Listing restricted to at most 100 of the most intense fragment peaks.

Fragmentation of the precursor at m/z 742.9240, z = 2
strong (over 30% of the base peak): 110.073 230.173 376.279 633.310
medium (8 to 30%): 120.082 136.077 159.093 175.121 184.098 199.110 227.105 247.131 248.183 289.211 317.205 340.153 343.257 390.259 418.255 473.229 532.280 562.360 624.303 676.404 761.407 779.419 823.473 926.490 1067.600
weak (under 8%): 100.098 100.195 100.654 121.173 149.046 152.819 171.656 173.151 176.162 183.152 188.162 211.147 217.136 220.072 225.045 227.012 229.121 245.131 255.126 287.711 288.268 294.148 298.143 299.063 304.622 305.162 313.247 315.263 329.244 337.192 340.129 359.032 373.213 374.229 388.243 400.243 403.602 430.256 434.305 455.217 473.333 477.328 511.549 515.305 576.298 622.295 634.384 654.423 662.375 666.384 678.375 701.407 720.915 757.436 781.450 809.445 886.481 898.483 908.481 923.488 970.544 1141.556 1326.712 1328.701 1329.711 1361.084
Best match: (tmt)-STPFFNWK(tmt)
Certainty: 99%
PTMs: a TMT 6/10/11-plex tag on the N-terminus and a TMT 6/10/11-plex tag on K8
Theoretical neutral mass: 1483.8229 Da
Mass error: +7.1 ppm
Share of listed intensity explained: 40%
Cleavages seen: 7 of 7
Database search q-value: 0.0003
Precursor neutral mass: 1483.833 Da
Stretches of unproven order: none
Ions assigned:
mz,ion
120.082,immonium F
159.093,immonium W
230.173,tag ion
289.211,a1
317.205,b1
376.279,y1
390.259,a2
400.243,b2-H2O
418.255,b2
515.305,b3
562.360,y2
634.384,a4
662.375,b4
676.404,y3
781.450,a5
809.445,b5
823.473,y4
923.488,b6
970.544,y5
1067.600,y6

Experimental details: Recorded for this sample: organism: Mus musculus; material: skin; treatment: vehicle (propylene glycol, ethanol, water); time: 1 week; fraction: 4. The peptides come from proteins digested with trypsin. MS/MS on Q Exactive, fragmentation by HCD.